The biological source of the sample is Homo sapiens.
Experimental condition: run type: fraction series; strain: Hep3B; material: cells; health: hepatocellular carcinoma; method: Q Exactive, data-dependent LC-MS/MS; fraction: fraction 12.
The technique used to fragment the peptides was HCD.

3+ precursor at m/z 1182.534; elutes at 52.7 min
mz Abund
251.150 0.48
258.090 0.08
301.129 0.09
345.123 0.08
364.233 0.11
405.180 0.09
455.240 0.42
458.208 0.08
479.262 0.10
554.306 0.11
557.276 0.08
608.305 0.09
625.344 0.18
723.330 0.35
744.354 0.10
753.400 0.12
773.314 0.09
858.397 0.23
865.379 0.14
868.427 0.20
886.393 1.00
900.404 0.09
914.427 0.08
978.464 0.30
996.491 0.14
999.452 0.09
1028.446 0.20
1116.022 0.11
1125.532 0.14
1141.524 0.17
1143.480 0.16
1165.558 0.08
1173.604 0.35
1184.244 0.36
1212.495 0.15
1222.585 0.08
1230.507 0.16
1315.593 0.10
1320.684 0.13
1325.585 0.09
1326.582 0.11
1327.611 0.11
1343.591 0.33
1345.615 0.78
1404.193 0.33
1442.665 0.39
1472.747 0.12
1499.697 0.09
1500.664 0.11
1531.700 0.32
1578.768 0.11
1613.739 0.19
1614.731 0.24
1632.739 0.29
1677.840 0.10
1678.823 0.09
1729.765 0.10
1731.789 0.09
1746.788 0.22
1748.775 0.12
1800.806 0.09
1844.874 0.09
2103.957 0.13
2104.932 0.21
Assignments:
455.240: y3
554.306: y4
625.344: y5
753.400: y6
868.427: y7
996.491: y8
1125.532: y9
1345.615: y11
1531.700: y12
1632.739: y13
1746.788: y14
2103.957: y17
251.150: b2
364.233: b3
479.262: b4
608.305: b5
723.330: b6
886.393: b7
1143.480: b9
1230.507: b10
1343.591: b11
1442.665: b12
1499.697: b13
1613.739: b14
900.404: b15++
1614.731: b27++
978.464: y8-H2O
1327.611: y11-H2O
1729.765: y14-NH3
865.379: y14-NH3++
1212.495: b10-H2O
1325.585: b11-H2O
999.452: b17-NH3++
858.397: a7
1315.593: a11
258.090: int. PC(+57.02)
301.129: int. NW
345.123: int. PC(+57.02)S
458.208: int. PC(+57.02)SL
557.276: int. PC(+57.02)SLV
1326.582: b11-H2O 13C
ID: LHLDEDYPC(+57.02)SLVGNWNTWYGEQDQAVHLW
Reliability: 99%
Calculated mass: 3544.5783 Da
Share of listed intensity explained: 72%
Backbone bonds with an ion: 24 of 28
Protein: Protein NipSnap homolog 1 (NIPSNAP1, Q9BPW8)
Organism: Homo sapiens
Precursor neutral mass: 3544.580 Da
Stretches of unproven order: L1-H2, P8-C9, Y19-G20, L28-W29